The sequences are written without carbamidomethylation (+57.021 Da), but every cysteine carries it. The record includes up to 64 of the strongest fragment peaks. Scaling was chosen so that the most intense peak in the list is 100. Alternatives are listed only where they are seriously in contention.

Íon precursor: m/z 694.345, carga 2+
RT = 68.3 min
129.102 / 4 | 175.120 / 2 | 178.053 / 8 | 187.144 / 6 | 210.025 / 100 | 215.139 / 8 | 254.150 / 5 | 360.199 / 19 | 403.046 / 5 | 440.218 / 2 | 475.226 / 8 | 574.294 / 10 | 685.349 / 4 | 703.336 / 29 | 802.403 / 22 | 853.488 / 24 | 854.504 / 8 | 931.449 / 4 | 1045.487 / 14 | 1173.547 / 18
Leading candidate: LTGANEVEVDGQR (leaning) / ITGANEVEVDGQR (doubtful)
Measured neutral mass: 1386.675 Da
Fragment matches (best match):
129.102 / 4 = unassigned | 175.120 / 2 = y1 | 178.053 / 8 = unassigned | 187.144 / 6 = a2 | 210.025 / 100 = unassigned | 215.139 / 8 = b2 | 254.150 / 5 = b3-H2O | 360.199 / 19 = y3 | 403.046 / 5 = unassigned | 440.218 / 2 = b5-NH3 | 475.226 / 8 = y4 | 574.294 / 10 = y5 | 685.349 / 4 = b7 | 703.336 / 29 = y6 | 802.403 / 22 = y7 | 853.488 / 24 = unassigned | 854.504 / 8 = unassigned | 931.449 / 4 = y8 | 1045.487 / 14 = y9 | 1173.547 / 18 = y11

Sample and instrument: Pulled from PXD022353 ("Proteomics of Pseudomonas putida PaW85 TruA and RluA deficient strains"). This one is from Pseudomonas putida KT2440. Recorded for this sample: strain: PaW85 (KT2440 isogenic); material: whole cells; genotype: wild type; medium: M9 glucose + casamino acids; time: mid-log phase. Digestion was done with trypsin. MS/MS acquired on LTQ Orbitrap XL.